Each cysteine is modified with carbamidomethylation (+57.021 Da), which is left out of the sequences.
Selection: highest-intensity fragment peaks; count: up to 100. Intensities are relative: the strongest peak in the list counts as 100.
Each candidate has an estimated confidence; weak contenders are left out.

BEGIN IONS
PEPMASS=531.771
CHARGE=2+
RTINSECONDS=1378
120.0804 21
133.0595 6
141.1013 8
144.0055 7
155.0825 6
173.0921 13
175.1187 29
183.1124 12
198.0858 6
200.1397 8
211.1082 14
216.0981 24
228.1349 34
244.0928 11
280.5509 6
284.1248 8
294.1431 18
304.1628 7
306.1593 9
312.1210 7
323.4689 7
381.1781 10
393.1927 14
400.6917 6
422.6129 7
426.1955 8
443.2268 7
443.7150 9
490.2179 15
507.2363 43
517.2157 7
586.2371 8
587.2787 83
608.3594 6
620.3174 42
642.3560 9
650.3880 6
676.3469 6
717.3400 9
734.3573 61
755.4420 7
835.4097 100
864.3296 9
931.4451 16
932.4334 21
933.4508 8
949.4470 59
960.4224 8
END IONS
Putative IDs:
#1 INTNINSMR [0.99]
PTMs: none; Molecular formula: C42H75N15O15S; Calculated monoisotopic mass: 1061.5288 Da; Precursor neutral mass: 1061.527 Da
Fragment ions:
y1 175.1187
int NT-H2O 198.0858
a2 200.1397
b2-NH3 211.1082
int NT 216.0981
b2 228.1349
y2 306.1593
y3 393.1927
b4-NH3 426.1955
b4 443.2268
y4 507.2363
y5 620.3174
y6-NH3 717.3400
y6 734.3573
y7 835.4097
y8-H2O 931.4451
y8-NH3 932.4334
y8 949.4470

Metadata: The protease used was trypsin. Recorded with HCD fragmentation (instrument: Q Exactive HF).